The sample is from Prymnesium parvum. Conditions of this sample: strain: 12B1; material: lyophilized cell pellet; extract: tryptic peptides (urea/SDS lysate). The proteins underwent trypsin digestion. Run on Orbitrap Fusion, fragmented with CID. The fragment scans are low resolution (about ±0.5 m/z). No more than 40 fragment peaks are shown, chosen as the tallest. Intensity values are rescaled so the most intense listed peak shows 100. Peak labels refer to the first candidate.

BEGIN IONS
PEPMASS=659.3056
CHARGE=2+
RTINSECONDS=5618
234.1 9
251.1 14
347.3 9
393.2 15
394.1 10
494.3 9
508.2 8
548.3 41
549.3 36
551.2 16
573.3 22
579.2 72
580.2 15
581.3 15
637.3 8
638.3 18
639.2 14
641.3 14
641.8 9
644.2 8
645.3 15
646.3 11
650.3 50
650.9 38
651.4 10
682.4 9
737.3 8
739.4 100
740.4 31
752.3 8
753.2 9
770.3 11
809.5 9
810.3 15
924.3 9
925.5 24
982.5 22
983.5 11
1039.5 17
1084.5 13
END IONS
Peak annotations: 234.1 y2+, 347.3 y3+, 393.2 b4+, 494.3 y4+, 551.2 a5+, 573.3 y10++, 579.2 b5+, 580.2 b5+ 13C, 581.3 y5+, 650.3 p-H2O++, 682.4 y6+, 737.3 b7+, 739.4 y7+, 740.4 y7+ 13C, 925.5 y8+, 982.5 y9+, 983.5 y9+ 13C, 1084.5 b10+
Candidate sequences:
* GDYGWGTSFLSK: high
Modified residues: none | Chemical formula: C61H84N14O19 | Share of listed intensity explained: 58% | Bonds covered: 9 of 11 | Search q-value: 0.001 | Protein: Light harvesting protein (AB1Y20_008348, A0AB34IR02) | Measured neutral mass: 1316.597 Da | Cleavage: one end was not made by the enzyme | Residues the ladder does not order: G1-D2, S11-K12